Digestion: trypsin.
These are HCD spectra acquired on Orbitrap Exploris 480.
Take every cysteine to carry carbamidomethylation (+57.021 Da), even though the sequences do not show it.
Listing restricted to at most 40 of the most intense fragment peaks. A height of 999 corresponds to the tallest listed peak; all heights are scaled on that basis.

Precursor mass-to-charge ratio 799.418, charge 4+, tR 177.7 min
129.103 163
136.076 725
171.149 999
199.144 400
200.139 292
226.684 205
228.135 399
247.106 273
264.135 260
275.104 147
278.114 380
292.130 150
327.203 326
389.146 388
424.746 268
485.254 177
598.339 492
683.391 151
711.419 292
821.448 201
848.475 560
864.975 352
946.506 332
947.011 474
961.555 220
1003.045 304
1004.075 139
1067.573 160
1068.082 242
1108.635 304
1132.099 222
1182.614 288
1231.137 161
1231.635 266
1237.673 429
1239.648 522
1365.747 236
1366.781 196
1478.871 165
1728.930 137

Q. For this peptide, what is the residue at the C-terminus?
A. R, that is, arginine.

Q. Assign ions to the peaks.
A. 485.254 y3 | 598.339 y4 | 711.419 y5 | 848.475 y6 | 424.746 y6++ | 961.555 y7 | 1108.635 y8 | 1237.673 y9 | 1365.747 y10 | 683.391 y10++ | 1478.871 y11 | 821.448 y12++ | 1728.930 y13 | 864.975 y13++ | 946.506 y14++ | 1003.045 y15++ | 1067.573 y16++ | 1132.099 y17++ | 1182.614 y18++ | 1239.648 y19++ | 199.144 b2 | 327.203 b3 | 1231.137 y19-NH3++ | 171.149 a2 | 200.139 internal-VQ-CO | 228.135 internal-VQ | 264.135 internal-QY-CO | 278.114 internal-YN | 292.130 internal-QY | 136.076 immonium Y | 947.011 y14++ isotope | 1068.082 y16++ isotope | 1231.635 y19-NH3++ isotope

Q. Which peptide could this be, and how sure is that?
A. VVQYNINTEELYSYLKEFIHILYFR (prob. 0.99)